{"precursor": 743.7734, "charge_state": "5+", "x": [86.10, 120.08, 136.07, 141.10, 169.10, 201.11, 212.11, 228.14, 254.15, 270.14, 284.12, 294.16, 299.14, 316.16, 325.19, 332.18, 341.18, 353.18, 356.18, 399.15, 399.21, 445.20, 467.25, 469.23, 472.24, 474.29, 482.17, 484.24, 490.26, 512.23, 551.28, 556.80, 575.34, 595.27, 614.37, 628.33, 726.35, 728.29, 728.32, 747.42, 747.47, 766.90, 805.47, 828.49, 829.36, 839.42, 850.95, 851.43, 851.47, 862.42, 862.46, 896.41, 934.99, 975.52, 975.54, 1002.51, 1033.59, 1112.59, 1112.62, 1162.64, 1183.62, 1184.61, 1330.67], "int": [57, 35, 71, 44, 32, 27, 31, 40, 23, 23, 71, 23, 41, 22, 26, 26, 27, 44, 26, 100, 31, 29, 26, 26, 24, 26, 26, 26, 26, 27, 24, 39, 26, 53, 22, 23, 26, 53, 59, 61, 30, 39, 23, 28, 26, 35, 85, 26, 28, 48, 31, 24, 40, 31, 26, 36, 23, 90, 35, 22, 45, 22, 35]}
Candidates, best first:
#1 GSITSVQAIYVPADDLTDPAPATTFAHLDATTVLSR (60%)
Fragment matches:
Imm-L/I: 86.10
Imm-F: 120.08
Imm-Y: 136.07
int. PAT: 270.14
int. PAD: 284.12
b(4)-H2O: 341.18
int. PADD: 399.15
y(4): 474.29
int. PADDL: 512.23
y(10)++: 556.80
y(5): 575.34
y(7): 747.42
y(14)++: 766.90
y(16)++: 850.95
y(8): 862.46
y(18)++: 934.99
y(9): 975.54
b(10)-H2O: 1002.51
y(10): 1112.62
y(11): 1183.62

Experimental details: Origin (species): Homo sapiens. The sample: strain: 201B7 induced pluripotent stem cell line (passage 32); material: cell lysate tryptic digest. Peptides were produced with trypsin as the protease. Note that the instrument was TripleTOF 5600.